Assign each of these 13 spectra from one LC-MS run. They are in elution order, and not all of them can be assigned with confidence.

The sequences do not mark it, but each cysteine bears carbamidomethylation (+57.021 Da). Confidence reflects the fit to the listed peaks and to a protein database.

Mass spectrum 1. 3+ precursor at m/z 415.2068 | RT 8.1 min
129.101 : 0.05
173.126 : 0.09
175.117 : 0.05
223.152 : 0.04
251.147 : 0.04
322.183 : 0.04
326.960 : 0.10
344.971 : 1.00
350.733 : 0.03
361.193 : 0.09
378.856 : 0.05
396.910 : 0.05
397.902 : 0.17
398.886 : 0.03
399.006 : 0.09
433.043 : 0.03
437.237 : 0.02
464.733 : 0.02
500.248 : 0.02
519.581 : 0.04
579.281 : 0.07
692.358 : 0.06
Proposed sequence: none found

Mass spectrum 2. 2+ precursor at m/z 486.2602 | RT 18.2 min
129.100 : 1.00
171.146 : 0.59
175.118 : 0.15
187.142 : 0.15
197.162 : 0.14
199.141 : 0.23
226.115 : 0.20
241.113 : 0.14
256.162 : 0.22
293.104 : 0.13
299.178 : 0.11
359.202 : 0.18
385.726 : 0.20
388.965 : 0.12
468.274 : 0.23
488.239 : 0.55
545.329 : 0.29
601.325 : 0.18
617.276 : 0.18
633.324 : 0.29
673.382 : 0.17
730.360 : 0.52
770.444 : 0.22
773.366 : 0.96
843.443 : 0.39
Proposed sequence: VVGVEPSER
Assignment confidence: 80%
Runners-up: other - 20%
Identified fragments: 171.146 is a2, 175.118 is y1, 199.141 is b2, 256.162 is b3, 488.239 is y4, 617.276 is y5, 773.366 is y7

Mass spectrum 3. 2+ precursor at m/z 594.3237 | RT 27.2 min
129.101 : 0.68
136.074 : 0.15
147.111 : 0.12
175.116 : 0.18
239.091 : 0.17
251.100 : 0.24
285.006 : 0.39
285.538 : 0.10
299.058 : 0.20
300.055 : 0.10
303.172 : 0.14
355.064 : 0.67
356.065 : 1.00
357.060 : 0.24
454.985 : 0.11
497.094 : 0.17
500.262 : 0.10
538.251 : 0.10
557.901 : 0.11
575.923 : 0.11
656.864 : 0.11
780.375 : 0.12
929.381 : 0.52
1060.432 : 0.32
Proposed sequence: none found

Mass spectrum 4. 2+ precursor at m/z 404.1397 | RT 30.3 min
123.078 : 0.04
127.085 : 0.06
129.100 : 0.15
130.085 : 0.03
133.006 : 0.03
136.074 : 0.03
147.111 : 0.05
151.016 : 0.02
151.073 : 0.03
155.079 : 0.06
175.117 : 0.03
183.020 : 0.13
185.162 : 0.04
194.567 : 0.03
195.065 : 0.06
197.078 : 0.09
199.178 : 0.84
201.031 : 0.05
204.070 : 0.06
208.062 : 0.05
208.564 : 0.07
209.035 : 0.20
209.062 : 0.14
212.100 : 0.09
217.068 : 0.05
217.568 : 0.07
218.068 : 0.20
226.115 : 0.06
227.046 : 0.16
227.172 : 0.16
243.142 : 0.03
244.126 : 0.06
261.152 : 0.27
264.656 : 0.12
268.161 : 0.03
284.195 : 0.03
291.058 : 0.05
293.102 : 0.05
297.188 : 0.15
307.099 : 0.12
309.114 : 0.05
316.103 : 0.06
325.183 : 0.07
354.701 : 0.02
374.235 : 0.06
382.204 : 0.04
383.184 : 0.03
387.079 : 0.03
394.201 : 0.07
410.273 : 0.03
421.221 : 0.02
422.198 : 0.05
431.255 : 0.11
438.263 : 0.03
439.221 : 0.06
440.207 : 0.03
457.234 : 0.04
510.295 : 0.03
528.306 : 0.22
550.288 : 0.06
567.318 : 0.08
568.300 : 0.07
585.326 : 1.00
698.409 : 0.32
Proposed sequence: unidentified

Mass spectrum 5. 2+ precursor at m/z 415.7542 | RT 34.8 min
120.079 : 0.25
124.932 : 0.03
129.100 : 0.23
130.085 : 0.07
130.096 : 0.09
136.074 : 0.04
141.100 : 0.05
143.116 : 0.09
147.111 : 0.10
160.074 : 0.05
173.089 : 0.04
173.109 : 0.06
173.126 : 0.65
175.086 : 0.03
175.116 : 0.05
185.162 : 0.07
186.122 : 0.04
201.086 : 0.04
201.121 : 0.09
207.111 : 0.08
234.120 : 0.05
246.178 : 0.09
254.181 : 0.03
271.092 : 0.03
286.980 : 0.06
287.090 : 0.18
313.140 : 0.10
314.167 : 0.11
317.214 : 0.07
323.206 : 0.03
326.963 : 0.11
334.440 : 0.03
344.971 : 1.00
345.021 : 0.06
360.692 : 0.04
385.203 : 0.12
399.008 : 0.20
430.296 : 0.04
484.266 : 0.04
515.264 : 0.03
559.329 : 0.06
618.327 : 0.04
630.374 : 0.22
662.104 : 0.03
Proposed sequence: SLAEIAVK
Assignment confidence: 90%
Runners-up: n/a
Modified residues: none | Intensity explained: 36% | Backbone bonds with an ion: 5 of 7
Identified fragments: 129.100 is y1-H2O, 130.085 is y1-NH3, 147.111 is y1, 173.126 is a2, 201.121 is b2, 246.178 is y2, 314.167 is internal LAE, 317.214 is y3, 385.203 is internal AEIA, 430.296 is y4, 630.374 is y6

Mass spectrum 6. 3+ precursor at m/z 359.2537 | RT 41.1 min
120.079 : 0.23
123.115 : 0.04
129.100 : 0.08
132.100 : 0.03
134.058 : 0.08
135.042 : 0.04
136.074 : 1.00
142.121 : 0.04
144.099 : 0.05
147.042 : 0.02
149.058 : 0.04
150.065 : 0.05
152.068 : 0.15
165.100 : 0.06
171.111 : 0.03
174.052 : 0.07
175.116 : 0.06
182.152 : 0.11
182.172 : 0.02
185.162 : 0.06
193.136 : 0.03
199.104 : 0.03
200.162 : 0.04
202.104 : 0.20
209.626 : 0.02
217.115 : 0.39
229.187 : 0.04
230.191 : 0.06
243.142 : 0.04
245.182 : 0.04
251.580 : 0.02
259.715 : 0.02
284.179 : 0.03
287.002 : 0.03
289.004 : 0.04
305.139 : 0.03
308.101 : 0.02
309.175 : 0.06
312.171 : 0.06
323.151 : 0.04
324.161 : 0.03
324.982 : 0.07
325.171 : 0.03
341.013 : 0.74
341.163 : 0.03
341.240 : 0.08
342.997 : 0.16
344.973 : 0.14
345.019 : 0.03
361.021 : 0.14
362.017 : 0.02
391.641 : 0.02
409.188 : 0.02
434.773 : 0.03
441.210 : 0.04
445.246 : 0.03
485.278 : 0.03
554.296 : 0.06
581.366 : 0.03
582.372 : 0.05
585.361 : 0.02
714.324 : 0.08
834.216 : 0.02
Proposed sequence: unknown

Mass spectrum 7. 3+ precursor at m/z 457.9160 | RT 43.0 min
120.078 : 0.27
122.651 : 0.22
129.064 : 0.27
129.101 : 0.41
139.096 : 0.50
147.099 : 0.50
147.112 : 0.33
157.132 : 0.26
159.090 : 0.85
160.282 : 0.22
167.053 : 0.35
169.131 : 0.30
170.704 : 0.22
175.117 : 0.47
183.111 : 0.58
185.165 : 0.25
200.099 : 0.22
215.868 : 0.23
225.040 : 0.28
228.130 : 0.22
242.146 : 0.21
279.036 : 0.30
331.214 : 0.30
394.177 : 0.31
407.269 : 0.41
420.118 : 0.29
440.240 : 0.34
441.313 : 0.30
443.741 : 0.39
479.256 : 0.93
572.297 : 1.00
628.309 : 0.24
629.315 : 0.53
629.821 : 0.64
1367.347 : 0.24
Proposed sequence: unassigned

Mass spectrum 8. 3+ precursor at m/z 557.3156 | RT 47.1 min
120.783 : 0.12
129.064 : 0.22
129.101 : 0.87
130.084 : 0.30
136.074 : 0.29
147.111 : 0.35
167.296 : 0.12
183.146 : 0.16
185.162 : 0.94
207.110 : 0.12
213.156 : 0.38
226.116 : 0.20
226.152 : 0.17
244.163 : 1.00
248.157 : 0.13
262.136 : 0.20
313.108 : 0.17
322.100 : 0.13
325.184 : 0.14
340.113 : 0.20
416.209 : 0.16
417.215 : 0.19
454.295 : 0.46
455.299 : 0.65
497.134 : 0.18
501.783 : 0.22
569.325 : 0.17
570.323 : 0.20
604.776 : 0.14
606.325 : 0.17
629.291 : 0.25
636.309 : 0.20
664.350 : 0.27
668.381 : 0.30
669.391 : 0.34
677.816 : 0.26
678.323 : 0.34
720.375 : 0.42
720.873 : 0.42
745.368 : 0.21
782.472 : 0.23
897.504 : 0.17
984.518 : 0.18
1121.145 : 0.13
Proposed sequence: unidentified

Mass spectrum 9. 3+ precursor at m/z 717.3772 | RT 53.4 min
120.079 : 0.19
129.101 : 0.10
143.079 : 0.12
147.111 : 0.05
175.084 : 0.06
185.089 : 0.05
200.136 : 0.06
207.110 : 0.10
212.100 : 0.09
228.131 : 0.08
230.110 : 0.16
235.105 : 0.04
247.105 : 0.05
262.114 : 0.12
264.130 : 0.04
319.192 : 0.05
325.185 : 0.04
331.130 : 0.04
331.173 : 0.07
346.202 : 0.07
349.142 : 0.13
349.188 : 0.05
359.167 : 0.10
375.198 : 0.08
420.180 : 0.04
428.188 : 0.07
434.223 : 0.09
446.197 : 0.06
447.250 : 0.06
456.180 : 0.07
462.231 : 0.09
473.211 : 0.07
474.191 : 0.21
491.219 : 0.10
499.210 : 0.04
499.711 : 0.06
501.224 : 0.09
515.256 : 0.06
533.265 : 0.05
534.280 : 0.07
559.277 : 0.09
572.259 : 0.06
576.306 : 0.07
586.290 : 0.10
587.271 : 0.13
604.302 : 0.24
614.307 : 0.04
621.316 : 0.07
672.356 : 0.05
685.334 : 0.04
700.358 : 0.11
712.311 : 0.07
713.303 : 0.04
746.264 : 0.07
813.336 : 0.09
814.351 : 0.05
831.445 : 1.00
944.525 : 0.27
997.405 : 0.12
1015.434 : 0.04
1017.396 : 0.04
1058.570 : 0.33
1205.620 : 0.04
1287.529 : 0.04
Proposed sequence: none found

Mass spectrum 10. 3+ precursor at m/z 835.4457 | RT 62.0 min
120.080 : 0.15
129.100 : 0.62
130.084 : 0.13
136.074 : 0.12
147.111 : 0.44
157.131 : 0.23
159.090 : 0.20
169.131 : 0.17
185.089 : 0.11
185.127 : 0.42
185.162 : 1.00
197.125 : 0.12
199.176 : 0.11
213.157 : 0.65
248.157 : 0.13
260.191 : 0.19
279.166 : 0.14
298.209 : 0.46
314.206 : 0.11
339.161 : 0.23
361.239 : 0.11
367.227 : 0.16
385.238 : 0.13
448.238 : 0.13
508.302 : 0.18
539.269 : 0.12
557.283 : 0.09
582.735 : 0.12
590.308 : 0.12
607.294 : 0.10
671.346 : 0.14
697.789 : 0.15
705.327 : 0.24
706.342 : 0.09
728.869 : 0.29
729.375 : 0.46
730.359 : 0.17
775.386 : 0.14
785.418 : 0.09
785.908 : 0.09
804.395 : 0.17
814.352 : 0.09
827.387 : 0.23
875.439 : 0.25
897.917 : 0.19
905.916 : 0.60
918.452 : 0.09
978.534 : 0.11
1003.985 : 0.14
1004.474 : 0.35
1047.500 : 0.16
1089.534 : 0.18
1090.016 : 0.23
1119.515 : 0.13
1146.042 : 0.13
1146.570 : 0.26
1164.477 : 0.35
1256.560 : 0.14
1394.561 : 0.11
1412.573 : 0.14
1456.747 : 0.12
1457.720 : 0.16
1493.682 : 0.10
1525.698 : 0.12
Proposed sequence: ALLLSPVPLSQEHTENPASGSTQK
Assignment confidence: 90%
Runners-up: n/a
Modified residues: none | Intensity explained: 28% | Backbone bonds with an ion: 10 of 23
Identified fragments: 129.100 is y1-H2O, 130.084 is y1-NH3, 147.111 is y1, 157.131 is a2, 185.127 is b2, 298.209 is b3, 314.206 is internal LLS, 607.294 is y6, 775.386 is y8, 905.916 is y17++, 1003.985 is y19++, 1047.500 is y20++, 1119.515 is y11, 1256.560 is y12

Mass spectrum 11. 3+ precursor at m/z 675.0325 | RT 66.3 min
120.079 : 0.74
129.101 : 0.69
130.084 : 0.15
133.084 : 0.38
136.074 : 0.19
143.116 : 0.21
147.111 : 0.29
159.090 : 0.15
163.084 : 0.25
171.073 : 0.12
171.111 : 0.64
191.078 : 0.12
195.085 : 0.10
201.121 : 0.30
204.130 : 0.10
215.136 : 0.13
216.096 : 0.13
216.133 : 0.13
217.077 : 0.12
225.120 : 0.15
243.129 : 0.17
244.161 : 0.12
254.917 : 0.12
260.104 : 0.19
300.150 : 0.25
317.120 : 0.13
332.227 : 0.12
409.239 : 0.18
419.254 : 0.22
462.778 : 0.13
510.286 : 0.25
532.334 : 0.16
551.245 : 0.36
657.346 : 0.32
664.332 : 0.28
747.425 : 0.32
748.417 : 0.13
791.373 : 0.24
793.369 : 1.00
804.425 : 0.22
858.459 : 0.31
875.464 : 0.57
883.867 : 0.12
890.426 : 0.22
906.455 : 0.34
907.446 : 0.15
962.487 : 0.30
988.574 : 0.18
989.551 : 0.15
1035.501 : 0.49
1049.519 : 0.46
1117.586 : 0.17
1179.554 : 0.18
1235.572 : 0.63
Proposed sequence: GIEVDGAKVDVMVQLQPPK
Assignment confidence: 35%
Runners-up: other - 65%
Identified fragments: 129.101 is y1-H2O, 130.084 is y1-NH3, 143.116 is a2, 147.111 is y1, 171.111 is b2, 244.161 is y2, 300.150 is b3, 804.425 is y15-NH3++
Likely co-fragmented peptide: IGESSAFFTYVK/2 at m/z 674.84, with 409.239 is y3, 510.286 is y4, 657.346 is y5, 962.487 is y8, 1049.519 is y9, 1235.572 is y11

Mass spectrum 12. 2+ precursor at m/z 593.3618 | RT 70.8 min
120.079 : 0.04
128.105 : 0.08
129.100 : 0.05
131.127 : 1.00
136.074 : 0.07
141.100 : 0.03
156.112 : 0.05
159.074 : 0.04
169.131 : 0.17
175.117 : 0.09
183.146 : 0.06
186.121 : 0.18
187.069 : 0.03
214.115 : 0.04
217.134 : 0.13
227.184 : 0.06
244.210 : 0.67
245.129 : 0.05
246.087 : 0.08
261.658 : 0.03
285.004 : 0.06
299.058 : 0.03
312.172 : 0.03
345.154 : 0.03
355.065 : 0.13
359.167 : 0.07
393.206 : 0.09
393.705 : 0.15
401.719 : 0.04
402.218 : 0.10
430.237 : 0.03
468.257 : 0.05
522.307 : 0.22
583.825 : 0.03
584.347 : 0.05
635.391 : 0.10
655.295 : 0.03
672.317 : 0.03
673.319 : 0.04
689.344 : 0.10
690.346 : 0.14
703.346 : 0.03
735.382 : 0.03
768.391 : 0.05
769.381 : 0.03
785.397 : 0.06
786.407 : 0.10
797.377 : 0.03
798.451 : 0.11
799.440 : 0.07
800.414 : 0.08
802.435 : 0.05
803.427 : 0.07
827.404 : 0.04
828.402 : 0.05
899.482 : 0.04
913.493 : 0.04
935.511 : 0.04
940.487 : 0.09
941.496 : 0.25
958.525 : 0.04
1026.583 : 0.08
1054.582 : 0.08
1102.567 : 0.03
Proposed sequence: none found

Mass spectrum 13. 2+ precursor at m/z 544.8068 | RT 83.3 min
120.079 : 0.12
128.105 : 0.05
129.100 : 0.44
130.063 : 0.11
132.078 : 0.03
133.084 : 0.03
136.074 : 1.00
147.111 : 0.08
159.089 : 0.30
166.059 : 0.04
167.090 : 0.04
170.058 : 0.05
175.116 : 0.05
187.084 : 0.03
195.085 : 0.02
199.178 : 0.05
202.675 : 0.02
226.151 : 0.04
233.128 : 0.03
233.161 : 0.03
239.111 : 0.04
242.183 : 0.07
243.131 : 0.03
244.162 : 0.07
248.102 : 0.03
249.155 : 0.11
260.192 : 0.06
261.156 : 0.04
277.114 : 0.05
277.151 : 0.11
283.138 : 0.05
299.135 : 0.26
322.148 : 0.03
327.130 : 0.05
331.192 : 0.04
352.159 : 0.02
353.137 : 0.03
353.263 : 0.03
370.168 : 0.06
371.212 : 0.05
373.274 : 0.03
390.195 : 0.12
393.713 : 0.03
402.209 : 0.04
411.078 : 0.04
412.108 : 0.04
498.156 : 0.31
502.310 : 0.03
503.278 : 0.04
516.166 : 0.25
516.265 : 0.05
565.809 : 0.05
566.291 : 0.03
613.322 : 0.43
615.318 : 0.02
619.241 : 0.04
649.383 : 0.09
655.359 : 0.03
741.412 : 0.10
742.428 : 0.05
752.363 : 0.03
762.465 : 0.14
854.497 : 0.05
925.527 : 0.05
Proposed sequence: YYIFELLK
Assignment confidence: 90%
Runners-up: n/a
Modified residues: none | Intensity explained: 43% | Backbone bonds with an ion: 6 of 7
Identified fragments: 120.079 is F immonium, 129.100 is y1-H2O, 136.074 is Y immonium, 147.111 is y1, 242.183 is y2-H2O, 260.192 is y2, 299.135 is a2, 327.130 is b2, 373.274 is y3, 390.195 is internal IFE, 503.278 is internal IFEL, 649.383 is y5, 762.465 is y6, 925.527 is y7

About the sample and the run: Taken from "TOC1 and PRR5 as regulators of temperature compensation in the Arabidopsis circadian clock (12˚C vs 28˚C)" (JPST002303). The sample was sourced from Arabidopsis thaliana. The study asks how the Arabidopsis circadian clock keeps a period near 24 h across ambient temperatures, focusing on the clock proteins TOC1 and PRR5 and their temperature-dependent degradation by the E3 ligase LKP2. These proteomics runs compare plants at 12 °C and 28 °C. Proteins were cut into peptides with trypsin. For these measurements the instrument was Orbitrap Exploris 480 and fragmentation was done by HCD.